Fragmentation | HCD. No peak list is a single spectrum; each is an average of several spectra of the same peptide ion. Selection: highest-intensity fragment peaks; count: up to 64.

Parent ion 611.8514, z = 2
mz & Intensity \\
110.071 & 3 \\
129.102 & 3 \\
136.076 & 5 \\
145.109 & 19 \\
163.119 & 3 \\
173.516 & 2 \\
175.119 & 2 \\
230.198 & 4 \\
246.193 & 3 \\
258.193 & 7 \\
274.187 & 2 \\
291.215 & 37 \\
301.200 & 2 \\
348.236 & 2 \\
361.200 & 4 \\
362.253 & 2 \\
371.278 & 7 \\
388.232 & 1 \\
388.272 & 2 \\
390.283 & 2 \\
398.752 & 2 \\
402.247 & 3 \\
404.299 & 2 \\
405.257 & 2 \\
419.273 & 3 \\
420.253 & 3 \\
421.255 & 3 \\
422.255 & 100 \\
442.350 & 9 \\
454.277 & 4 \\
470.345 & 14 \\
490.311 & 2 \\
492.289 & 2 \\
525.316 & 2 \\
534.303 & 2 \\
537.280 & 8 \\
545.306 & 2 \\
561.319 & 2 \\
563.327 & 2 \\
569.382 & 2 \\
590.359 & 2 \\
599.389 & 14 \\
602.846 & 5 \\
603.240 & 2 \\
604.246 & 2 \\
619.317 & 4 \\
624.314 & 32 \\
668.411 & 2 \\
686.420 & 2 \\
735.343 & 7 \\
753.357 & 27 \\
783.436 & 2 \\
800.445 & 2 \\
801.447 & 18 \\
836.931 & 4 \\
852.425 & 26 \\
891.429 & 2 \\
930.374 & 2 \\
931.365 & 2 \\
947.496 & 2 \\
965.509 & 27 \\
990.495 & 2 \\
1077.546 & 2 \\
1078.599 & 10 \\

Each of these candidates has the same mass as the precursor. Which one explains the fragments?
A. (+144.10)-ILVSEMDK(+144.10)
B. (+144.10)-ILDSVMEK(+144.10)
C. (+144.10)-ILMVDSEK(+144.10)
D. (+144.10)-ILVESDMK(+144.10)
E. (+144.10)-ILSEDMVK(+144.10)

D. The b and y ion matches total 9 for A, 6 for B, 7 for C, 13 for D and 6 for E.

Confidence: firm, 99%
Matched peaks:
145.109	whole tag
230.198	a1
258.193	b1
274.187	y1-17
291.215	y1
371.278	b2
422.255	y2
442.350	a3
470.345	b3
537.280	y3
599.389	b4
602.846	parent-18^2
624.314	y4
668.411	b5-18
686.420	b5
735.343	y5-18
753.357	y5
783.436	b6-18
801.447	b6
852.425	y6
947.496	y7-18
965.509	y7